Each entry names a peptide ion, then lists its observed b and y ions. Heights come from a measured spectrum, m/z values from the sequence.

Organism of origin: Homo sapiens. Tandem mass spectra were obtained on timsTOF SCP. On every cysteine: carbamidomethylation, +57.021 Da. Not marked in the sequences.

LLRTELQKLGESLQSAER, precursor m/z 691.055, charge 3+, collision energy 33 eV
375.199 / 456 [y(3)]
383.277 / 543 [b(3)]
427.758 / 204 [b(7)²⁺]
462.231 / 252 [y(4)]
484.324 / 466 [b(4)]
545.280 / 592 [y(10)²⁺]
548.348 / 543 [b(9)²⁺]
576.859 / 378 [b(10)²⁺]
590.289 / 592 [y(5)]
609.328 / 689 [y(11)²⁺]
613.367 / 456 [b(5)]
673.357 / 999 [y(12)²⁺]
703.373 / 601 [y(6)]
726.451 / 466 [b(6)]
741.438 / 194 [b(13)²⁺]
790.405 / 281 [y(7)]
854.509 / 252 [b(7)]
919.448 / 281 [y(8)]
976.469 / 650 [y(9)]
1089.553 / 204 [y(10)]

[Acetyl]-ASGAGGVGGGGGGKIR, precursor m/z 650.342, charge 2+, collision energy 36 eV
258.108 / 245 [b(3)]
288.203 / 95 [y(2)]
329.146 / 530 [b(4)]
386.167 / 487 [b(5)]
416.298 / 225 [y(3)]
443.188 / 469 [b(6)]
473.319 / 101 [y(4)]
530.341 / 107 [y(5)]
542.257 / 109 [b(7)]
587.362 / 233 [y(6)]
599.278 / 63 [b(8)]
644.384 / 156 [y(7)]
701.405 / 490 [y(8)]
758.427 / 999 [y(9)]
857.495 / 142 [y(10)]
914.517 / 261 [y(11)]
971.538 / 212 [y(12)]
1042.575 / 95 [y(13)]
1099.597 / 51 [y(14)]
1125.565 / 47 [b(15)]
1186.629 / 42 [y(15)]

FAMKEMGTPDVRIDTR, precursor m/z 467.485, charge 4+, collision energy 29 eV
219.113 / 96 [b(2)]
276.167 / 999 [y(2)]
350.153 / 130 [b(3)]
380.227 / 394 [y(6)²⁺]
486.267 / 248 [y(8)²⁺]
504.278 / 197 [y(4)]
565.302 / 218 [y(10)²⁺]
607.291 / 77 [b(5)]
630.822 / 136 [y(11)²⁺]
695.343 / 130 [y(12)²⁺]
759.391 / 155 [y(13)²⁺]
759.447 / 104 [y(6)]

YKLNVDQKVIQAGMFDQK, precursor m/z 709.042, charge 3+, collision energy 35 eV
275.171 / 890 [y(2)]
292.166 / 734 [b(2)]
390.198 / 507 [y(3)]
405.250 / 609 [b(3)]
519.258 / 671 [y(9)²⁺]
519.293 / 375 [b(4)]
537.267 / 749 [y(4)]
544.809 / 578 [b(9)²⁺]
601.351 / 343 [b(10)²⁺]
618.361 / 390 [b(5)]
665.380 / 343 [b(11)²⁺]
668.307 / 328 [y(5)]
696.869 / 468 [y(12)²⁺]
700.898 / 367 [b(12)²⁺]
725.329 / 952 [y(6)]
729.409 / 382 [b(13)²⁺]
733.388 / 500 [b(6)]
754.382 / 617 [y(13)²⁺]
796.366 / 999 [y(7)]
803.917 / 234 [y(14)²⁺]
860.938 / 281 [y(15)²⁺]
861.446 / 554 [b(7)]
868.464 / 515 [b(15)²⁺]
917.480 / 780 [y(16)²⁺]
924.424 / 453 [y(8)]
925.977 / 507 [b(16)²⁺]
989.541 / 593 [b(8)]
1037.508 / 351 [y(9)]
1136.577 / 515 [y(10)]
1264.672 / 172 [y(11)]

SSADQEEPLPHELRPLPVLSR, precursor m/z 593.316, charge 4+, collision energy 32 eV
246.108 / 190 [b(3)]
262.151 / 226 [y(2)]
361.135 / 190 [b(4)]
375.235 / 201 [y(3)]
391.250 / 270 [y(7)²⁺]
469.301 / 345 [y(8)²⁺]
474.303 / 122 [y(4)]
489.194 / 216 [b(5)]
525.843 / 165 [y(9)²⁺]
571.356 / 32 [y(5)]
590.364 / 406 [y(10)²⁺]
618.237 / 133 [b(6)]
658.893 / 251 [y(11)²⁺]
684.440 / 97 [y(6)]
707.420 / 183 [y(12)²⁺]
747.279 / 144 [b(7)]
763.962 / 284 [y(13)²⁺]
781.493 / 129 [y(7)]
812.488 / 999 [y(14)²⁺]
877.010 / 162 [y(15)²⁺]
941.531 / 201 [y(16)²⁺]

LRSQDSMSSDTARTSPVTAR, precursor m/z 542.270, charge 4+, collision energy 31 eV
270.192 / 63 [b(2)]
272.166 / 245 [y(5)²⁺]
300.659 / 225 [b(5)²⁺]
344.175 / 304 [b(6)²⁺]
347.204 / 417 [y(3)]
357.224 / 89 [b(3)]
446.272 / 86 [y(4)]
453.211 / 275 [b(8)²⁺]
479.775 / 314 [y(9)²⁺]
485.283 / 265 [b(4)]
530.299 / 791 [y(10)²⁺]
543.325 / 576 [y(5)]
587.812 / 291 [y(11)²⁺]
600.310 / 625 [b(5)]
630.357 / 182 [y(6)]
631.328 / 622 [y(12)²⁺]
640.283 / 189 [b(12)²⁺]
674.844 / 648 [y(13)²⁺]
687.342 / 999 [b(6)]
718.333 / 162 [b(13)²⁺]
731.405 / 129 [y(7)]
740.365 / 215 [y(14)²⁺]
768.857 / 132 [b(14)²⁺]
783.881 / 298 [y(15)²⁺]
818.383 / 255 [b(7)]
905.415 / 132 [b(8)]
905.423 / 139 [y(17)²⁺]
992.447 / 189 [b(9)]

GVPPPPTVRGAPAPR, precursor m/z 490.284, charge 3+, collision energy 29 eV
256.153 / 218 [y(5)²⁺]
272.172 / 147 [y(2)]
351.203 / 350 [b(4)]
412.248 / 320 [y(8)²⁺]
440.262 / 289 [y(4)]
462.772 / 269 [y(9)²⁺]
511.299 / 558 [y(5)]
559.825 / 999 [y(11)²⁺]
568.320 / 294 [y(6)]
608.352 / 385 [y(12)²⁺]
656.878 / 421 [y(13)²⁺]
823.490 / 223 [y(8)]

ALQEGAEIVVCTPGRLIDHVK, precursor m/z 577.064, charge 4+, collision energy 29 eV
313.187 / 291 [b(3)]
383.240 / 417 [y(3)]
442.230 / 411 [b(4)]
499.251 / 310 [b(5)]
517.809 / 443 [y(9)²⁺]
568.333 / 506 [y(10)²⁺]
570.288 / 291 [b(6)]
648.348 / 999 [y(11)²⁺]
697.882 / 752 [y(12)²⁺]
699.331 / 424 [b(7)]
747.417 / 600 [y(13)²⁺]
803.958 / 285 [y(14)²⁺]
812.415 / 196 [b(8)]
880.536 / 348 [y(7)]
1034.611 / 247 [y(9)]

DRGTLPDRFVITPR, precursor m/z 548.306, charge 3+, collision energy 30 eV
329.157 / 663 [b(3)]
373.219 / 496 [y(3)]
430.204 / 352 [b(4)]
444.774 / 655 [y(7)²⁺]
456.238 / 431 [b(8)²⁺]
486.303 / 400 [y(4)]
502.288 / 360 [y(8)²⁺]
529.773 / 440 [b(9)²⁺]
543.289 / 871 [b(5)]
550.814 / 512 [y(9)²⁺]
579.307 / 831 [b(10)²⁺]
585.372 / 392 [y(5)]
607.356 / 304 [y(10)²⁺]
635.849 / 591 [b(11)²⁺]
640.341 / 567 [b(6)]
657.880 / 999 [y(11)²⁺]
686.373 / 408 [b(12)²⁺]
686.391 / 471 [y(12)²⁺]
732.440 / 576 [y(6)]
734.899 / 543 [b(13)²⁺]
755.368 / 352 [b(7)]

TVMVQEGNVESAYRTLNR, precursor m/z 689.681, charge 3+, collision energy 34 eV
201.123 / 394 [b(2)]
289.162 / 321 [y(2)]
330.201 / 426 [y(5)²⁺]
332.164 / 683 [b(3)]
402.246 / 183 [y(3)]
431.232 / 321 [b(4)]
447.251 / 179 [y(7)²⁺]
490.767 / 252 [y(8)²⁺]
503.294 / 115 [y(4)]
555.289 / 335 [y(9)²⁺]
559.291 / 192 [b(5)]
604.823 / 234 [y(10)²⁺]
661.844 / 463 [y(11)²⁺]
690.355 / 573 [y(12)²⁺]
745.355 / 229 [b(7)]
754.876 / 619 [y(13)²⁺]
818.906 / 834 [y(14)²⁺]
868.440 / 385 [y(15)²⁺]
933.960 / 999 [y(16)²⁺]
983.494 / 257 [y(17)²⁺]

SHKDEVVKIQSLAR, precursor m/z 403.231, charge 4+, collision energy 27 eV
225.098 / 440 [b(2)]
246.156 / 585 [y(2)]
348.669 / 592 [b(6)²⁺]
353.193 / 394 [b(3)]
359.240 / 631 [y(3)]
408.259 / 723 [y(7)²⁺]
446.272 / 999 [y(4)]
457.793 / 565 [y(8)²⁺]
468.220 / 880 [b(4)]
571.848 / 197 [y(10)²⁺]
574.331 / 835 [y(5)]
597.263 / 789 [b(5)]
687.415 / 447 [y(6)]
696.331 / 204 [b(6)]
795.400 / 184 [b(7)]
815.510 / 467 [y(7)]

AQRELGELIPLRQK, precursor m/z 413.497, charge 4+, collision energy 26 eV
321.208 / 636 [y(5)²⁺]
356.204 / 172 [b(3)]
377.750 / 247 [y(6)²⁺]
431.272 / 164 [y(3)]
485.247 / 473 [b(4)]
527.324 / 149 [y(9)²⁺]
544.357 / 443 [y(4)]
598.331 / 125 [b(5)]
641.409 / 999 [y(5)]
648.388 / 110 [y(11)²⁺]
655.352 / 288 [b(6)]
754.493 / 149 [y(6)]
784.395 / 149 [b(7)]
897.479 / 27 [b(8)]